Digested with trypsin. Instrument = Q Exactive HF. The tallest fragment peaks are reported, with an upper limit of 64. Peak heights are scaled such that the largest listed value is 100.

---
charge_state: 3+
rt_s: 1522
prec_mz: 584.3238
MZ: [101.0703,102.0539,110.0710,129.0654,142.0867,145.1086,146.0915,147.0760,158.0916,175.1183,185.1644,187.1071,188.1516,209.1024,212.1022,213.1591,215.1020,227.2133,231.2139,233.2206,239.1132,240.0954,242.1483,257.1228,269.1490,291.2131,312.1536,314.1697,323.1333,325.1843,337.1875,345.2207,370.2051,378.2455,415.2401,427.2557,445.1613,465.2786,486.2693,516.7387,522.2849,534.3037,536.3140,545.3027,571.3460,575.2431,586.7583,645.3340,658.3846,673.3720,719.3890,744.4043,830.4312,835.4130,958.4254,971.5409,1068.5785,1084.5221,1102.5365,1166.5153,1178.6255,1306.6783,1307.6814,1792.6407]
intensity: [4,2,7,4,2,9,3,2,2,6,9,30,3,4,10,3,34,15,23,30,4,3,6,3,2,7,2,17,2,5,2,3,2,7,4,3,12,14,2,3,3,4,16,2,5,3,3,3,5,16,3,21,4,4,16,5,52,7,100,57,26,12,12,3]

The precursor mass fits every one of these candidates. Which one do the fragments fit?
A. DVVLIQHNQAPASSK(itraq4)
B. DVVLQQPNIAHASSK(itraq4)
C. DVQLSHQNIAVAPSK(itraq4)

Answer B: DVVLQQPNIAHASSK(itraq4). Per candidate, the matched b and y ions number 8 for A, 14 for B and 4 for C.

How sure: very strong, 99%
Ions assigned:
imm(Q)	101.0703
imm(H)	110.0710
whole tag	145.1086
internal VL-CO	185.1644
a2	187.1071
internal AH	209.1024
internal PN	212.1022
internal VL	213.1591
b2	215.1020
internal LQ	242.1483
internal QQ	257.1228
y1	291.2131
b3	314.1697
internal PNI	325.1843
y5^2	337.1875
internal LQQ	370.2051
y2	378.2455
b4	427.2557
y3	465.2786
y8^2	486.2693
y4	536.3140
y5	673.3720
y12^2	719.3890
y6	744.4043
y8	971.5409
y9	1068.5785
y10-H2O	1178.6255
y11-H2O	1306.6783
y11-NH3	1307.6814